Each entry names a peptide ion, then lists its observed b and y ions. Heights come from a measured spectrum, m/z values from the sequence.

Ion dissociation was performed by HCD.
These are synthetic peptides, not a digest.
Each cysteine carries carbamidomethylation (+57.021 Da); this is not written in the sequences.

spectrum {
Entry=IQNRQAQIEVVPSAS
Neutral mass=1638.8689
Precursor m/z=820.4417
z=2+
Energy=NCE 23
   m/z (Th)  norm. int.  annotation
    264.119           2         y_3
    361.172         100         y_4
    460.240          15         y_5
    476.770           1       b_8^2
    541.291          22       b_9^2
    590.825          37      b_10^2
    640.353          17         b_5
    688.351           1         y_7
    688.886           1      b_12^2
    711.390           1         b_6
    767.920           2      b_14^2
    839.448           2         b_7
    952.532           5         b_8
   1081.575           5         b_9
   1180.643          11        b_10
   1279.712          66        b_11
}

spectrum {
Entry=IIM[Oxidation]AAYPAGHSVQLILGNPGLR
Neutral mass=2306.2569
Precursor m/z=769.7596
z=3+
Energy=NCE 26
   m/z (Th)  norm. int.  annotation
    175.119           6         y_1
    227.175          40         b_2
    374.211          49         b_3
    442.277          20         y_4
    445.248          20         b_4
    516.285          37         b_5
    556.320           6         y_5
    613.342          71         y_6
    678.342          31      b_13^2
    679.348          37         b_6
    726.426          77         y_7
    734.884          29      b_14^2
    791.427          14      b_15^2
    814.965         100      y_16^2
    839.510          34         y_8
    896.497          71      y_17^2
    932.015          34      y_18^2
    933.501           9      b_18^2
    952.594          11         y_9
    967.534          60      y_19^2
   1010.538           6      b_20^2
   1041.052          51      y_20^2
   1080.652          17        y_10
   1266.753          14        y_12
}

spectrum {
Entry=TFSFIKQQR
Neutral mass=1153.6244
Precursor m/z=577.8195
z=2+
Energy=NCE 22
   m/z (Th)  norm. int.  annotation
    175.119           6         y_1
    249.123          25         b_2
    303.178           6         y_2
    336.155          12         b_3
    410.245          12       y_6^2
    431.236          25         y_3
    453.761         100       y_7^2
    483.224           5         b_4
    527.296          18       y_8^2
    559.331          37         y_4
    596.308          10         b_5
    672.415          27         y_5
    819.484          17         y_6
    852.461           5         b_7
    906.516          63         y_7
    980.520           5         b_8
}

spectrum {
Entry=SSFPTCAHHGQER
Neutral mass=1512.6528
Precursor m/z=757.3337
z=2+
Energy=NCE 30
   m/z (Th)  norm. int.  annotation
    175.071           2         b_2
    175.119           7         y_1
    304.162           2         y_2
    322.140           3         b_3
    432.220           2         y_3
    489.242          18         y_4
    497.717           6       y_8^2
    548.241           4       y_9^2
    596.767         100      y_10^2
    626.300          25         y_5
    670.302          35      y_11^2
    713.818           4      y_12^2
    763.359          13         y_6
    834.397          12         y_7
    888.367           6         b_8
    994.427           8         y_8
   1025.426           6         b_9
   1095.475          12         y_9
   1192.528          29        y_10
   1339.548           1        b_12
}

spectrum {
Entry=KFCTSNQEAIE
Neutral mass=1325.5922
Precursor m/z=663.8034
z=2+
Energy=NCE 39
   m/z (Th)  norm. int.  annotation
    148.060         100         y_1
    261.145          68         y_2
    276.171          15         b_2
    312.644           2       b_5^2
    369.666          22       b_6^2
    433.695          25       b_7^2
    436.201          35         b_3
    498.216          11       b_8^2
    537.249          22         b_4
    624.281          17         b_5
    738.324          29         b_6
    866.383          34         b_7
    995.425          18         b_8
   1066.462          17         b_9
}

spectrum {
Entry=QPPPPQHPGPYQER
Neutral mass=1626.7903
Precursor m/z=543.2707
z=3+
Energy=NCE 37
   m/z (Th)  norm. int.  annotation
    175.119          12         y_1
    226.119           7         b_2
    323.171           8         b_3
    346.672           8       y_5^2
    375.182           2       y_6^2
    420.224          17         b_4
    423.709          23       y_7^2
    492.238           7       y_8^2
    556.268           2       y_9^2
    595.283           5         y_4
    604.794          28      y_10^2
    653.320          89      y_11^2
    692.336          19         y_5
    701.847          24      y_12^2
    749.358          28         y_6
    750.373           7      y_13^2
    846.410         100         y_7
    983.469          14         y_8
   1111.528           3         y_9
   1208.581          22        y_10
}

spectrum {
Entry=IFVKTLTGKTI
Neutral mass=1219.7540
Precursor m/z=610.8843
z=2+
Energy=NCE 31
   m/z (Th)  norm. int.  annotation
    132.102           6         y_1
    233.150          29         y_2
    261.160         100         b_2
    360.228          19         b_3
    361.245           7         y_3
    418.266          13         y_4
    431.274           9       y_8^2
    480.808          25       y_9^2
    488.323           5         b_4
    494.813          10       b_9^2
    519.314          13         y_5
    545.337          69      b_10^2
    554.342          52      y_10^2
    589.371          12         b_5
    632.398          13         y_6
    702.455          11         b_6
    733.445          32         y_7
    803.503          12         b_7
    860.524           8         b_8
    861.540          37         y_8
    960.609          43         y_9
    988.619          28         b_9
   1089.667           3        b_10
   1107.677           9        y_10
}

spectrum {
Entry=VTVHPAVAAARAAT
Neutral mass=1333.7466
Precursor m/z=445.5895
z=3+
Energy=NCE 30
   m/z (Th)  norm. int.  annotation
    120.066          20         y_1
    201.123          15         b_2
    267.655           2       b_5^2
    280.661           2       y_6^2
    303.174          20       b_6^2
    316.180           4       y_7^2
    352.708           5       b_7^2
    365.714           1       y_8^2
    388.227           3       b_8^2
    418.241           8         y_4
    437.251          24         b_4
    449.759          11      y_10^2
    459.264           2      b_10^2
    489.278          44         y_5
    518.288          27      y_11^2
    534.303           4         b_5
    560.315          72         y_6
    567.823           2      y_12^2
    572.833           2      b_12^2
    605.341          32         b_6
    608.352           3      b_13^2
    618.346          29      y_13^2
    631.352          66         y_7
    704.409          24         b_7
    730.421          18         y_8
    775.446           8         b_8
    801.458          10         y_9
    898.510         100        y_10
   1035.569           2        y_11
}

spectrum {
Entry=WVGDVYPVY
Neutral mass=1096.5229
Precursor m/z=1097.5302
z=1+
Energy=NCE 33
   m/z (Th)  norm. int.  annotation
    182.081           3         y_1
    281.150          18         y_2
    286.155          46         b_2
    378.202         100         y_3
    458.203          76         b_4
    541.266          66         y_4
    557.272          33         b_5
    720.335          27         b_6
    817.388           6         b_7
    916.456           2         b_8
}

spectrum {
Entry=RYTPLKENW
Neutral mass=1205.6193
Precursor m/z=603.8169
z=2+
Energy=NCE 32
   m/z (Th)  norm. int.  annotation
    205.097          20         y_1
    259.640           2       b_4^2
    319.140          27         y_2
    320.172           4         b_2
    380.229           2       b_6^2
    421.219          35         b_3
    444.751          35       b_7^2
    448.183           3         y_3
    501.772          48       b_8^2
    518.272           2         b_4
    576.278          14         y_4
    631.356         100         b_5
    689.362           1         y_5
    759.451          64         b_6
    786.414           9         y_6
    887.462           1         y_7
    888.494          42         b_7
   1002.537           8         b_8
}